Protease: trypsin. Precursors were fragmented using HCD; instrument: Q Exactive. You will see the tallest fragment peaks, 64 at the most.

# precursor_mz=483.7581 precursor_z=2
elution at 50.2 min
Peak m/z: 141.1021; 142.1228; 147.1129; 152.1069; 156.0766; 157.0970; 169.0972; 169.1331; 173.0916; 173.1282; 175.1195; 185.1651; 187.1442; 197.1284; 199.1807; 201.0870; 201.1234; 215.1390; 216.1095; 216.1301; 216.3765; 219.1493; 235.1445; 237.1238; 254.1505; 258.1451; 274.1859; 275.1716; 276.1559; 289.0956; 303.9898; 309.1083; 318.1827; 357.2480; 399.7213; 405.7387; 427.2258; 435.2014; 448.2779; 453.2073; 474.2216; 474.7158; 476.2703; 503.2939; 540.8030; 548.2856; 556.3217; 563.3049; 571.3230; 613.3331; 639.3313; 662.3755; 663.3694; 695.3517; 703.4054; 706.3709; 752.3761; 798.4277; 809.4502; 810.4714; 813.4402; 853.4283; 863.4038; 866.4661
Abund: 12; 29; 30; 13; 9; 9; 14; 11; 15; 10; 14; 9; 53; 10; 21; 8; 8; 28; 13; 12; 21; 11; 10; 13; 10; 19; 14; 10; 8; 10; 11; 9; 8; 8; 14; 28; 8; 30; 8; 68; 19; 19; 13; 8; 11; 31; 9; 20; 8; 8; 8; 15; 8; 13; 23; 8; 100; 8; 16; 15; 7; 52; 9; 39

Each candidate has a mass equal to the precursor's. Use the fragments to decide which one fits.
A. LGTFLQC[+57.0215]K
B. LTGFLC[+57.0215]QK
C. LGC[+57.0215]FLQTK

B, which is LTGFLC[+57.0215]QK. Match counts for b and y ions: 5 for A, 8 for B and 2 for C.

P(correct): 99%
Peaks accounted for: 147.1129 y1, 275.1716 y2, 435.2014 y3, 548.2856 y4, 695.3517 y5, 752.3761 y6, 853.4283 y7, 215.1390 b2, 258.1451 y2-NH3, 197.1284 b2-H2O, 254.1505 b3-H2O, 187.1442 a2, 318.1827 internal-GFL